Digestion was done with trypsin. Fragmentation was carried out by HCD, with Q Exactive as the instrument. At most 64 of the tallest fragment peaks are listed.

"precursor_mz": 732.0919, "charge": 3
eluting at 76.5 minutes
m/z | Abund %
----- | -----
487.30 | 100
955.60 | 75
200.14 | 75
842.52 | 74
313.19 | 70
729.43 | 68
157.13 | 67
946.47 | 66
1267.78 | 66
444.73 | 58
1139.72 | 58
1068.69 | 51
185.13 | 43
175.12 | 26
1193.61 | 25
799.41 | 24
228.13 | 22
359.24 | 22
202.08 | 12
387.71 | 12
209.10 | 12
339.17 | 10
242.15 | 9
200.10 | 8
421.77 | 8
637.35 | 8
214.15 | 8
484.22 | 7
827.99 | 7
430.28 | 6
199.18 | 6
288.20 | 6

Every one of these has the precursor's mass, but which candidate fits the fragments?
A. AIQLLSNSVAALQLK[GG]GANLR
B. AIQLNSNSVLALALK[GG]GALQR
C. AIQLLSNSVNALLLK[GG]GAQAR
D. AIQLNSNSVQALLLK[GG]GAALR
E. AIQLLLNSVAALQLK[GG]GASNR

D, which is AIQLNSNSVQALLLK[GG]GAALR.

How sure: 99%
Assigned peaks: y5 487.30 | y8 955.60 | internal LN-CO 200.14 | y7 842.52 | b3 313.19 | y6 729.43 | a2 157.13 | y11 1267.78 | y10 1139.72 | y9 1068.69 | b2 185.13 | y1 175.12 | internal LN 228.13 | y3 359.24 | internal NS 202.08 | internal IQ 242.15 | internal QA 200.10 | y7 2+ 421.77 | internal IQ-CO 214.15 | y15 2+ 827.99 | y4 430.28 | y2 288.20